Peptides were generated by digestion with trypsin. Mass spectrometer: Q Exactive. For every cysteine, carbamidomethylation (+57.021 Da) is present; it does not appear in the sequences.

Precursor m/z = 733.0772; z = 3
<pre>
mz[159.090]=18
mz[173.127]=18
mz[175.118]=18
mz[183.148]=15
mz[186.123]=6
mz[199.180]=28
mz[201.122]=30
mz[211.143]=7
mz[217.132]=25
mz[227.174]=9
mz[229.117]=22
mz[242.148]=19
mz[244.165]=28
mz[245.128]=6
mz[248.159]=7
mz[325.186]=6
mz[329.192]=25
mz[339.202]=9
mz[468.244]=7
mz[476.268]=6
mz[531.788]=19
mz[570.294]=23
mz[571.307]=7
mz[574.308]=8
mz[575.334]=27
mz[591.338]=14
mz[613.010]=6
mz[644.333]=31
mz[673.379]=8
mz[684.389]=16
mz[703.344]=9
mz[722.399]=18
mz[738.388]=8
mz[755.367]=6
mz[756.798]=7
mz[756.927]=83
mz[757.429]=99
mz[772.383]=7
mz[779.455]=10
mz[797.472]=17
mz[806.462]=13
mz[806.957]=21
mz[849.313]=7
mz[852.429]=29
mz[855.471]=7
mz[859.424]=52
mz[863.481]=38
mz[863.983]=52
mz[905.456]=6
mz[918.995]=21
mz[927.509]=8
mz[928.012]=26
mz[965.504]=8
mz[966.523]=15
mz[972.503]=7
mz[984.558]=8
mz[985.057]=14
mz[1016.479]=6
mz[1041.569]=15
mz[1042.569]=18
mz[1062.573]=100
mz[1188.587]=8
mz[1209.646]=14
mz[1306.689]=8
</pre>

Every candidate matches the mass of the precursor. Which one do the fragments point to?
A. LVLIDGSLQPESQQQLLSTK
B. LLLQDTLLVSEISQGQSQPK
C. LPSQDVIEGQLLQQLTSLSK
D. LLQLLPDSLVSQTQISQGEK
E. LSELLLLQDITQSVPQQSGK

LLLQDTLLVSEISQGQSQPK, option B.

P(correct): 0.99
Peak identities: 199.180 -> a2 | 227.174 -> b2 | 244.165 -> y2 | 644.333 -> y6 | 684.389 -> b6 | 755.367 -> y7-NH3 | 772.383 -> y7 | 779.455 -> b7-H2O | 797.472 -> b7 | 859.424 -> y8 | 972.503 -> y9 | 1042.569 -> y19++ | 1188.587 -> y11